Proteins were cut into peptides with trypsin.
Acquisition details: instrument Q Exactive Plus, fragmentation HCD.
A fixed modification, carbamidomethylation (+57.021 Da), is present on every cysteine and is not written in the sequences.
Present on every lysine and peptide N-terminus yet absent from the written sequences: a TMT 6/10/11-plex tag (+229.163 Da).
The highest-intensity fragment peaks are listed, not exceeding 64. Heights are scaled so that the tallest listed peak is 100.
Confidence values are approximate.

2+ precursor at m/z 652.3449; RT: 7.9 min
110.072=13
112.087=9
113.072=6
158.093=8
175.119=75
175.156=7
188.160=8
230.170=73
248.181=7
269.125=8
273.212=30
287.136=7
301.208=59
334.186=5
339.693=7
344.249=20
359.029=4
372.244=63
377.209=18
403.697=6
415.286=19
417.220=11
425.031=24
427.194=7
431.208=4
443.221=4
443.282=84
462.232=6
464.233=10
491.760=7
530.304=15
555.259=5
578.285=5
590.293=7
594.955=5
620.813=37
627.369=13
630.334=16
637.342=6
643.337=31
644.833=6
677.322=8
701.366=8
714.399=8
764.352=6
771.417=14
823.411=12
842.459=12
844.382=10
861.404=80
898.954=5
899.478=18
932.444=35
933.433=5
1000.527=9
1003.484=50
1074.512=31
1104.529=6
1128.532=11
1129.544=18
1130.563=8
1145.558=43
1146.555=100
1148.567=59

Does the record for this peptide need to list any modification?
None to report.

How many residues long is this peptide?
12 residues.

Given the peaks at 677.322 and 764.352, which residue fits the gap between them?
They sit 87.030 apart, and that matches serine (S) (residue mass 87.032).

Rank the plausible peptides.
- AAAPSSGAGTER - 99%

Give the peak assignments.
y1 = 175.119 | y4 = 462.232 | y6 = 590.293 | y7 = 677.322 | y8 = 764.352 | y9 = 861.404 | y9^2+ = 431.208 | y10 = 932.444 | y11 = 1003.484 | b1 = 301.208 | b2 = 372.244 | b3 = 443.282 | b5 = 627.369 | b6 = 714.399 | b7 = 771.417 | b8 = 842.459 | b9 = 899.478 | b10 = 1000.527 | y1-NH3 = 158.093 | y2-NH3 = 287.136 | y9-NH3 = 844.382 | a1 = 273.212 | a2 = 344.249 | a3 = 415.286 | precursor-H2O^2+ = 643.337 | imm(R-NH3) = 112.087 | whole tag = 230.170

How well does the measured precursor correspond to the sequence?
Since the calculated m/z is 652.3438, the error works out to +1.7 ppm.

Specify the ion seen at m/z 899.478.
The ion b9 accounts for m/z 899.478: the first 9 residues (AAAPSSGAG), charge 1+.

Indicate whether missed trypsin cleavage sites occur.
Missed cleavages: none.

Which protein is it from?
ubiquitinyl hydrolase 1 (A0A8V1ALD4), residues 909 to 920 (other genes whose proteins hold it: 1).